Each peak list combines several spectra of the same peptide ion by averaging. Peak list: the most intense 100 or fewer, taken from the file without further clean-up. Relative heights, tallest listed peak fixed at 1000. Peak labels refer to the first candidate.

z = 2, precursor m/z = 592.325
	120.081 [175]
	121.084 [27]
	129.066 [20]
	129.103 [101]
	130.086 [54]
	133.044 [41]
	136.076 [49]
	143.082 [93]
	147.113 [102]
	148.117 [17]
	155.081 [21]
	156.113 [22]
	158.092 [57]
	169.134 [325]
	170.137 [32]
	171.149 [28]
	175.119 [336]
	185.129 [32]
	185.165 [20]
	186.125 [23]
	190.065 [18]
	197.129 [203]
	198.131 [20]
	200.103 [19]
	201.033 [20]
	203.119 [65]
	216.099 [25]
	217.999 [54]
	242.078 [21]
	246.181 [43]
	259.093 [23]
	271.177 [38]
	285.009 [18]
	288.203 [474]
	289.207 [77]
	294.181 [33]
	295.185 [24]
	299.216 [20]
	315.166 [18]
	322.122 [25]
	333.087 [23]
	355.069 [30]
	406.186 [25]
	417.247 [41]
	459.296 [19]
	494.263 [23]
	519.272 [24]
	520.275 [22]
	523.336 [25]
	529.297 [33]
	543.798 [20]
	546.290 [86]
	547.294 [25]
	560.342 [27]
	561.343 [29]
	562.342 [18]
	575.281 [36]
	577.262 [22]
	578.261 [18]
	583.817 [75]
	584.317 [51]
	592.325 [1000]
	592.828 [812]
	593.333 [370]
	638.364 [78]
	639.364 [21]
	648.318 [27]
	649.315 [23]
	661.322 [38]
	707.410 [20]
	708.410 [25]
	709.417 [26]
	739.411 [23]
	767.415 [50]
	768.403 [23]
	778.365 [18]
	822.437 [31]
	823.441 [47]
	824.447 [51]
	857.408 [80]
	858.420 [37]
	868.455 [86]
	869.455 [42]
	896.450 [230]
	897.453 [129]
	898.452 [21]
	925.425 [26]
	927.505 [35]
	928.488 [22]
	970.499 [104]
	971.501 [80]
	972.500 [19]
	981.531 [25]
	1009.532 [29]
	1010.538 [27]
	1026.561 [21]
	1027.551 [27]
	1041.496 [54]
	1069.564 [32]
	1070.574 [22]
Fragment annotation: {"158.092": "y1-NH3", "169.134": "a2", "170.137": "a2+i", "175.119": "y1", "197.129": "b2", "198.131": "b2+i", "259.093": "int(EE)", "271.177": "y2-NH3", "288.203": "y2", "289.207": "y2+i", "417.247": "y3", "494.263": "y8²⁺", "523.336": "b5", "543.798": "y9²⁺", "546.290": "y4", "547.294": "y4+i", "583.817": "precursor-NH3²⁺", "584.317": "precursor-NH3²⁺+i", "592.325": "precursor²⁺", "592.828": "precursor²⁺+i", "593.333": "precursor²⁺+2i", "638.364": "b6", "639.364": "b6+i", "661.322": "y5", "857.408": "y7-NH3", "858.420": "y7-NH3+i", "868.455": "a8", "869.455": "a8+i", "896.450": "b8", "897.453": "b8+i", "898.452": "b8+2i", "970.499": "y8-NH3", "971.501": "y8-NH3+i", "972.500": "y8-NH3+2i", "981.531": "a9", "1009.532": "b9", "1010.538": "b9+i", "1069.564": "y9-NH3", "1070.574": "y9-NH3+i"}
Rank 1: PVIGRDEEIR
Probability: 99%
Not ruled out: none in contention
Theoretical neutral mass: 1182.6357 Da | Backbone bonds with an ion: 7 of 9 | Protein: Chaperone protein ClpB (clpB, P63284) | Position in protein: 179-188

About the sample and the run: Species sampled: Escherichia coli. Fragmentation technique: HCD.